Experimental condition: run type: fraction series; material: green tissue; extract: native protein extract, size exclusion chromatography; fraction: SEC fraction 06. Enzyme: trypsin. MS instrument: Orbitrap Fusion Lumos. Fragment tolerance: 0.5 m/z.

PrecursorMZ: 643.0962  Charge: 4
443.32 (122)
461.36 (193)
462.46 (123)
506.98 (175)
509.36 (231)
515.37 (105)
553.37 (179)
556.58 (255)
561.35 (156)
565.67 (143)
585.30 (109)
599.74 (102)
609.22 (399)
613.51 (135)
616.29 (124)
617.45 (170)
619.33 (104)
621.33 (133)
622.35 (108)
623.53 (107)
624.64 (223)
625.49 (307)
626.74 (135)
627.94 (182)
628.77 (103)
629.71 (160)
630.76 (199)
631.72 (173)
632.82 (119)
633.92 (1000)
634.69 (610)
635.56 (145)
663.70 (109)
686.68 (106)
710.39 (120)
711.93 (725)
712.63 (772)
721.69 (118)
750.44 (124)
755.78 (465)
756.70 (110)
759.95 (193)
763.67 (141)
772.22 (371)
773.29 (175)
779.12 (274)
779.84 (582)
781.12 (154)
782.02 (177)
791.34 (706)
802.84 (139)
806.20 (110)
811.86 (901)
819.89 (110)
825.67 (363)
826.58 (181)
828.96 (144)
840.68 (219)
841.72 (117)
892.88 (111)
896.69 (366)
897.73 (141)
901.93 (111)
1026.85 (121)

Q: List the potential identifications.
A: HPGLLKDEVASPGGTTIAGLHELEK
Confidence: 99%

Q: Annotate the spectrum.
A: 663.70 is y13++ | 711.93 is y14++ | 750.44 is y6-H2O+ | 755.78 is y15++ | 781.12 is b16++ | 791.34 is y16++ | 811.86 is y24+++ | 825.67 is y7+ | 826.58 is y7+ isotope | 840.68 is y17++ | 896.69 is y8+ | 897.73 is y8+ isotope | 1026.85 is y20++ or b21++

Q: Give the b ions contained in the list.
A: b16.

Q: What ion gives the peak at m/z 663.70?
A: The ion y13++ accounts for m/z 663.70: the last 13 residues (GGTTIAGLHELEK), charge 2+.

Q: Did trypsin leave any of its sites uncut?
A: Missed cleavage count: 1; located after K6.